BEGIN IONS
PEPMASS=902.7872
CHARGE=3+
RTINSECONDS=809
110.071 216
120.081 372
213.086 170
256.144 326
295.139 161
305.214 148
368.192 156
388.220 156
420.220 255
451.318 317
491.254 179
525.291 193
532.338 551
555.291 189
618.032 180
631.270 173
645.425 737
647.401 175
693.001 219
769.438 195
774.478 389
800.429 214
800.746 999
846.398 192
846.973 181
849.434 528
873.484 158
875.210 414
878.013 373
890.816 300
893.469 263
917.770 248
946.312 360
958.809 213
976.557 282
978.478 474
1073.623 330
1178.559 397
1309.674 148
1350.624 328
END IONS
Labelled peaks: 420.22 is y4, 491.25 is y5 +A, 1178.56 is y12, 1350.62 is y14 +GD, 532.34 is b3 +[TMTpro]-AGV, 645.43 is b4 +L, 774.48 is b5 +E, 1073.62 is b8 +ELG, 305.21 is cleaved tag
Sequence: [TMTpro]-AGVLEELGPWGDSLEETGAATGSR (fairly high)
Precursor error: -2.6 ppm; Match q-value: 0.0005; Protein match: Protein AHNAK2 (AHNAK2, Q8IVF2); Position in protein: 353-376; Protein's organism: Homo sapiens; Neutral mass: 2705.340 Da; Order taken from the database: A1-V3, E6-G8, P9-W10, G11-D12, S13-A19, T21-R24

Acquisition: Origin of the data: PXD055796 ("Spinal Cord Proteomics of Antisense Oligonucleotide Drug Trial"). Taxonomy: Homo sapiens. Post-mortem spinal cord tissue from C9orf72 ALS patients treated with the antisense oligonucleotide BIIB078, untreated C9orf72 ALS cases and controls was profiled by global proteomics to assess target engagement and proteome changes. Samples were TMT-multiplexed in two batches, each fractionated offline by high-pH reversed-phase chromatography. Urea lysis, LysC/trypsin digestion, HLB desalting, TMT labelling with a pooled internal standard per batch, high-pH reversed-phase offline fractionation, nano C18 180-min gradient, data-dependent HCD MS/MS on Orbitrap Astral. The sample: run type: fraction series; material: spinal cord tissue; extract: high-pH reversed-phase peptide fraction; fraction: 60. The peptides result from digestion with trypsin. How were the spectra acquired? On Orbitrap Astral, using HCD.